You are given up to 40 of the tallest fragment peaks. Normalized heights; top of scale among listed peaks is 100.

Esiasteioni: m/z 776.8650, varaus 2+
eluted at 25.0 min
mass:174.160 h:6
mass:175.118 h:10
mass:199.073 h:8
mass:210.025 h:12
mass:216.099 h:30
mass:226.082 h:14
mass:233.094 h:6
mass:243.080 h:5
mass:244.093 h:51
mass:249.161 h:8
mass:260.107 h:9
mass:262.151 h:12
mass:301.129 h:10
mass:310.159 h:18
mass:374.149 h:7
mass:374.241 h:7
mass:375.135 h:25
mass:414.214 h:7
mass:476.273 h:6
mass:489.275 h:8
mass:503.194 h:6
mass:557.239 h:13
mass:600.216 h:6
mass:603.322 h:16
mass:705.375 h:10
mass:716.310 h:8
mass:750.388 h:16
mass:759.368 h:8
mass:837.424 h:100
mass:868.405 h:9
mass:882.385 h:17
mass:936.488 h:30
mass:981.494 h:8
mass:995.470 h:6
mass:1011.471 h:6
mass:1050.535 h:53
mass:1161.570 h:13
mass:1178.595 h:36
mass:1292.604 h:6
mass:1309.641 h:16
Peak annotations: y1 +R 175.12, y2 +S 262.15, y4 +NI 489.28, y5 +N 603.32, y6 +F 750.39, y7 +S 837.42, y8 +V 936.49, y9 +N 1050.54, y10 +Q 1178.60, y11 +M 1309.64, b2 +NE 244.09, b3 +M 375.14, b4 +Q 503.19, b6 +NV 716.31, y10-NH3 1161.57, y11-NH3 1292.60, b2-H2O 226.08, b5-NH3 600.22, a2 216.10, int(MQ) 260.11, int(MQN) 374.15
Potential peptides:
#1 NEMQNVSFNNISR 99%
Theoretical neutral mass: 1551.7100 Da | Mass error: +3.5 ppm | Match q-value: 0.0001 | Residues whose order the peaks leave open: N1-E2, N10-I11

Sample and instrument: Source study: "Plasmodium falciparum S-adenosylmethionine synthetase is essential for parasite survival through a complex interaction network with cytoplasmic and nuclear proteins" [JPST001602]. Recorded for this sample: organism: Plasmodium falciparum; strain: NF54; extract: streptavidin pull-down of biotinylated proteins; method: nanoLC-MS/MS Orbitrap Exploris 480 DDA positive mode. The digestion used trypsin. Fragmentation | HCD.